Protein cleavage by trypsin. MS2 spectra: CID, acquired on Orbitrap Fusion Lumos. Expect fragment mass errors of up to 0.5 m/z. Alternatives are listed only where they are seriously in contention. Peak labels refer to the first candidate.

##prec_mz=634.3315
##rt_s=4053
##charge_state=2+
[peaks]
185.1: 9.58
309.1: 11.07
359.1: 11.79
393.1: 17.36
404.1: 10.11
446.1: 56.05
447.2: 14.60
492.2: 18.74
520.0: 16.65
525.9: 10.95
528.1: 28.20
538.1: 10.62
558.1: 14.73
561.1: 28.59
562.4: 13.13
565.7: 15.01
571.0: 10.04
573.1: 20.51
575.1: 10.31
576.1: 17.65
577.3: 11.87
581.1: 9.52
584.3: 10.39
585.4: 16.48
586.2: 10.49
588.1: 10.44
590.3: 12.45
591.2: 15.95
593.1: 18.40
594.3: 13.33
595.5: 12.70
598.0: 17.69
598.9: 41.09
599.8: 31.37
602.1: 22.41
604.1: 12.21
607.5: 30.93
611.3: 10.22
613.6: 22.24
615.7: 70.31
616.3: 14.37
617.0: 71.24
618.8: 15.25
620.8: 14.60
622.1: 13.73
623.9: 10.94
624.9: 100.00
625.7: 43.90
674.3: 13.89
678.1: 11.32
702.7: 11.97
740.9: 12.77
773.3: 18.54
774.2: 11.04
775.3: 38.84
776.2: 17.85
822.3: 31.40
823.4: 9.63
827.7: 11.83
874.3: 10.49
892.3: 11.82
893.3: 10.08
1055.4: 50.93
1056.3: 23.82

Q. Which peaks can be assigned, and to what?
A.
359.1 y3 +PDK
446.1 y4 +S
593.1 y5 +F
892.3 y8 +AEV
1055.4 y9 +Y
528.1 y9^2+
447.2 b4
822.3 b7 +EVF
674.3 y6-H2O
874.3 y8-H2O
558.1 b5-H2O
185.1 a2
576.1 b5 or y5-NH3
624.9 precursor-H2O^2+
823.4 b7 13C
1056.3 y9 13C

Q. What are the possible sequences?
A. IVYAEVFSPDK
Confidence: 99%

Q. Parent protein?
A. Uncharacterized protein (PMACD_LOCUS11706, A0A821VES5, Pieris macdunnoughi), residues 226 to 236.

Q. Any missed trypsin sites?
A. Count: 0.

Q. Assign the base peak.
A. m/z 624.9 = precursor-H2O^2+; the whole peptide after loss of water.

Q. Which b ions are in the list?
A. b4 and b7.